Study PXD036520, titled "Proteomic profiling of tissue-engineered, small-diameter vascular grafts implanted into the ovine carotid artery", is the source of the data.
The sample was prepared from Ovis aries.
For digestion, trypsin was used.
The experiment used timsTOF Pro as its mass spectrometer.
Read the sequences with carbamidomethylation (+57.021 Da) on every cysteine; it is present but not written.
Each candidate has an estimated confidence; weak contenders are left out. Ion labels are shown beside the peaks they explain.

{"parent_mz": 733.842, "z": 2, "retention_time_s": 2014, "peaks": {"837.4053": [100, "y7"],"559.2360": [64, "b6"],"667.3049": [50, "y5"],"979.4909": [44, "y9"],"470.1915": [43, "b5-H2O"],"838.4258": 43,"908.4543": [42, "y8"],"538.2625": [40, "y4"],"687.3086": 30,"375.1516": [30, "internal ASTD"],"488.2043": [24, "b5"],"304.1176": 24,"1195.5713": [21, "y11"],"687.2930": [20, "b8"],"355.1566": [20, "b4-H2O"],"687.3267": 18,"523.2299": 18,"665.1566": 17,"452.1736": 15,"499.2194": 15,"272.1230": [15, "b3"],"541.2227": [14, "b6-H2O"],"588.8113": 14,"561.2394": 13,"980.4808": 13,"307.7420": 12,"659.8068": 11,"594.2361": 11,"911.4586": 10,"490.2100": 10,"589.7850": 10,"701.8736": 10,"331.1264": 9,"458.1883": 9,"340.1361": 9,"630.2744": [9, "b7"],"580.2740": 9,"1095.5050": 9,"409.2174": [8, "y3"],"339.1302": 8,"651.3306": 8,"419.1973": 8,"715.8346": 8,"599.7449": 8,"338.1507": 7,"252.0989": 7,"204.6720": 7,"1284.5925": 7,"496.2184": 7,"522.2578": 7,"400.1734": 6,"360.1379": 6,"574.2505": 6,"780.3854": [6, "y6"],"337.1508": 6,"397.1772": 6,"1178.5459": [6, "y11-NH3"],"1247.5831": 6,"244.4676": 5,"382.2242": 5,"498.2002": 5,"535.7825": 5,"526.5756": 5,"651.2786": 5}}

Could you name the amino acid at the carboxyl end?
R = arginine.

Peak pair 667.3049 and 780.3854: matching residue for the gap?
With a residue mass of 113.0841, leucine or isoleucine (L/I) matches the gap of 113.0805.

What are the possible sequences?
- (ac)-AASTDAAGLEESFR (confidence 0.99)